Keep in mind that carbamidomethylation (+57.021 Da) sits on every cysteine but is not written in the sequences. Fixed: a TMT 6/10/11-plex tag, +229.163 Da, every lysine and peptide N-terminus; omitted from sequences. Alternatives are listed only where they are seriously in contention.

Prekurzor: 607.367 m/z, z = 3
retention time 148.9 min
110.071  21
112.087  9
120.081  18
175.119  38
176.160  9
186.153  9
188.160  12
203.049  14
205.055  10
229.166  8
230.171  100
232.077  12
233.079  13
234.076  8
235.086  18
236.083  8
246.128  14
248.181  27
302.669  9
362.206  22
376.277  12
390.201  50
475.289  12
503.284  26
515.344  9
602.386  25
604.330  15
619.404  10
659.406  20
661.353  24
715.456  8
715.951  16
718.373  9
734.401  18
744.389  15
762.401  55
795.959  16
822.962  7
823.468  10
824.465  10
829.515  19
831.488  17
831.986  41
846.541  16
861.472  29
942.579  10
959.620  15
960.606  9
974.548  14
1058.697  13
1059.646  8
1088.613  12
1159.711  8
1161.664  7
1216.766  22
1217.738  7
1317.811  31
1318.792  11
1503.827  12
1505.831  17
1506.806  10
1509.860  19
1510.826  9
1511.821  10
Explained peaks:
mz,ion
175.119,y1 +R
619.404,y3 +SK
846.541,y5 +NI
959.620,y6 +L
1058.697,y7 +V
1216.766,y9 +GT
1317.811,y10 +T
659.406,y10²⁺
715.951,y11²⁺ +I
390.201,b1 +C
503.284,b2 +I
604.330,b3 +T
661.353,b4 +G
762.401,b5 +T
861.472,b6 +V
974.548,b7 +L
1088.613,b8 +N
515.344,y2-NH3
602.386,y3-NH3
715.456,y4-NH3
829.515,y5-NH3
942.579,y6-NH3
744.389,b5-H2O
362.206,a1
475.289,a2
112.087,immonium R-NH3
230.171,tag ion
Putative peptide: CITGTVLNISKR
Match probability: 0.99
Mods: only the fixed ones
Molecular formula: C73[13C]8H144N20[15N]2O22S
Matched intensity: 57%
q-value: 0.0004

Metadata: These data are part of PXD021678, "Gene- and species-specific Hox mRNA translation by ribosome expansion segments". The sample is from Mus musculus. Sample conditions: strain: C3H/10T1/2; material: cell lysate; extract: 4xS1m aptamer RNA pulldown, RNase A eluate. The protein sample was treated with trypsin for digestion. Mass spectrometer LTQ Orbitrap Elite, fragmentation HCD.